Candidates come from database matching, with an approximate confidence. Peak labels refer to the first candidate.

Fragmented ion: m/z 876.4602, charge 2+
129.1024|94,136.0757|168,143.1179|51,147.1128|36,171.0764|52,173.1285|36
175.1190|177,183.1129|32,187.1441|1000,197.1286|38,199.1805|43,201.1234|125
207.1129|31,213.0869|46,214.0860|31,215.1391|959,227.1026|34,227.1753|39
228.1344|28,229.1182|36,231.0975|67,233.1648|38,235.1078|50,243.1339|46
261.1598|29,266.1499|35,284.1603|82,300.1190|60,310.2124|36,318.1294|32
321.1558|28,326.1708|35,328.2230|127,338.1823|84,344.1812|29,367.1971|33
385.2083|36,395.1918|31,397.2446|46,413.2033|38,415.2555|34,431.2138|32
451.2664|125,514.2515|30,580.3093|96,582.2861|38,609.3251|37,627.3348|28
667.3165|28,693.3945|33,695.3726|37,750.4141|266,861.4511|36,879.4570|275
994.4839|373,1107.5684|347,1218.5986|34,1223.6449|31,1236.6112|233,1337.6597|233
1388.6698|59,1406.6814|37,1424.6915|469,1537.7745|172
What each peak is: [(187.1441, "a2"), (215.1391, "b2"), (1424.6915, "y12"), (994.4839, "y8"), (1107.5684, "y9"), (879.4570, "y7"), (750.4141, "y6"), (1236.6112, "y10"), (1337.6597, "y11"), (175.1190, "y1"), (1537.7745, "y13"), (136.0757, "imm(Y)"), (328.2230, "b3"), (451.2664, "y3"), (201.1234, "LS internal"), (580.3093, "y4"), (338.1823, "y2"), (231.0975, "TE internal"), (300.1190, "STE-H2O internal"), (213.0869, "TE-H2O internal"), (397.2446, "b4-H2O"), (243.1339, "EL internal"), (199.1805, "LL-CO internal"), (227.1753, "LL internal"), (197.1286, "b2-H2O"), (1406.6814, "y12-H2O"), (861.4511, "y7-H2O"), (229.1182, "LD internal"), (310.2124, "b3-H2O"), (173.1285, "LS-CO internal"), (326.1708, "TEL-H2O internal"), (415.2555, "b4"), (1218.5986, "y10-H2O"), (693.3945, "y5"), (183.1129, "LS-H2O internal"), (431.2138, "LSTE internal"), (318.1294, "STE internal"), (344.1812, "TEL internal"), (321.1558, "y2-NH3"), (627.3348, "b6-H2O")]
Candidate sequences:
- TLLSTELDEGLELYR [99%]
Calculated mass: 1750.8989 Da | Precursor mass error: +4.0 ppm | Explained intensity: 86% | Protein's organism: Acetivibrio thermocellus | Measured neutral mass: 1750.906 Da | Order not shown by the fragments: T1-L2

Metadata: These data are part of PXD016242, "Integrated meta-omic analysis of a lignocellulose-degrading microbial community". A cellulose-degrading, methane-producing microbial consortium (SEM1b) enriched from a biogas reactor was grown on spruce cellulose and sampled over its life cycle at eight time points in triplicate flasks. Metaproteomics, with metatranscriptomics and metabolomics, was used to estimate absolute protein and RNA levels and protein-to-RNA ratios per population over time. Experimental condition: organism: SEM1b microbial consortium (Ruminiclostridium thermocellum, Coprothermobacter proteolyticus, Methanothermobacter thermautotrophicus and others); material: cells from culture; medium: spruce cellulose medium; time: 23 h. The proteins underwent trypsin digestion. Fragmentation by HCD; spectra measured on Q Exactive.